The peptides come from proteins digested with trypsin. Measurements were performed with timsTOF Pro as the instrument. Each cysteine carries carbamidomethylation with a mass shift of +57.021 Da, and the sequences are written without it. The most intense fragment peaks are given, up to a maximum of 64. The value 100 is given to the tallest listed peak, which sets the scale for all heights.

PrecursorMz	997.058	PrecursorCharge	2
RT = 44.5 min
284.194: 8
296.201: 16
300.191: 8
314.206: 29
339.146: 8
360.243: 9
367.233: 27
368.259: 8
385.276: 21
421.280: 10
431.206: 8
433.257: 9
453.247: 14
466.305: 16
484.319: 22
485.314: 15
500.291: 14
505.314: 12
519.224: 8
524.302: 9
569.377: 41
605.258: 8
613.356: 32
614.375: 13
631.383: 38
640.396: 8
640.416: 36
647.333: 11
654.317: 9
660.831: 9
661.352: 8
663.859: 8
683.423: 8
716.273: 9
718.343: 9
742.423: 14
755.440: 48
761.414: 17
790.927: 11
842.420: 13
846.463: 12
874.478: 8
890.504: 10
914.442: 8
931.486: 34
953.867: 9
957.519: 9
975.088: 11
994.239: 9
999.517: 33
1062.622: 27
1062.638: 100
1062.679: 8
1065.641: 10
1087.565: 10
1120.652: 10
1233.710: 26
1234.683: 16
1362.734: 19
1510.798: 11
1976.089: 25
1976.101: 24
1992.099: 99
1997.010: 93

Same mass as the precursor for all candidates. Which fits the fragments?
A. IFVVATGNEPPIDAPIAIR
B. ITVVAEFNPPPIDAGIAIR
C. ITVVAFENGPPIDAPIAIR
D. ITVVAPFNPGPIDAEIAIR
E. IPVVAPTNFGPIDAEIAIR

Pick C, ITVVAFENGPPIDAPIAIR. How many b and y ions match? 7 for A, 6 for B, 12 for C, 3 for D and 0 for E.

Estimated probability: 99%
Fragment annotation: [(569.38, "y5+"), (640.42, "y6+"), (755.44, "y7+"), (1062.64, "y10+"), (1233.71, "y12+"), (1362.73, "y13+"), (790.93, "y15++"), (314.21, "b3+"), (484.32, "b5+"), (631.38, "b6+"), (874.48, "b8+"), (931.49, "b9+"), (296.20, "b3-H2O+"), (466.31, "b5-H2O+"), (742.42, "b7-H2O+"), (300.19, "int(TVV)")]